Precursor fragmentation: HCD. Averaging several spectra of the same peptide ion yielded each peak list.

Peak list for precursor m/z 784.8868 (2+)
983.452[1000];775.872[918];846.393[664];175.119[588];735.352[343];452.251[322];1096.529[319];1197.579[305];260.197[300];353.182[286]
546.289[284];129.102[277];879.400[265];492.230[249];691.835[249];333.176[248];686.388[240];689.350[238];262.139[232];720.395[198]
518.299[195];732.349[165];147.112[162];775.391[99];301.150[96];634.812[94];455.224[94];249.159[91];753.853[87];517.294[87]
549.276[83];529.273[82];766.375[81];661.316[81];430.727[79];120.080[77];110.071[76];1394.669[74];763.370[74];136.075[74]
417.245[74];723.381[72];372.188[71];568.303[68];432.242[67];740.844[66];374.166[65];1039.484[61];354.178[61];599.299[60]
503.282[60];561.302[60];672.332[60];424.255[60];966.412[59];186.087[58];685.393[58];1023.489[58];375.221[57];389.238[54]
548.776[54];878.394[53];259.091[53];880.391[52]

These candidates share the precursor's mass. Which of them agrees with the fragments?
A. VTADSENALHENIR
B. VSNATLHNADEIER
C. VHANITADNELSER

Best fit: B

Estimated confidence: 0.99
Fragment ions: H immonium at 110.071, y1 at 175.119, int NA at 186.087, b3 at 301.150, b7-18^2+ at 353.182, b4-18 at 354.178, b4 at 372.188, int SNAT at 374.166, y3 at 417.245, b5-18 at 455.224, y8^2+ at 492.230, y4 at 546.289, y9^2+ at 548.776, b6-18 at 568.303, y10^2+ at 599.299, y11^2+ at 634.812, y5 at 661.316, y12^2+ at 691.835, b7 at 723.381, y6 at 732.349, y13^2+ at 735.352, p-18^2+ at 775.872, y7 at 846.393, y8 at 983.452, b10 at 1023.489, y9 at 1096.529, y10 at 1197.579, b13 at 1394.669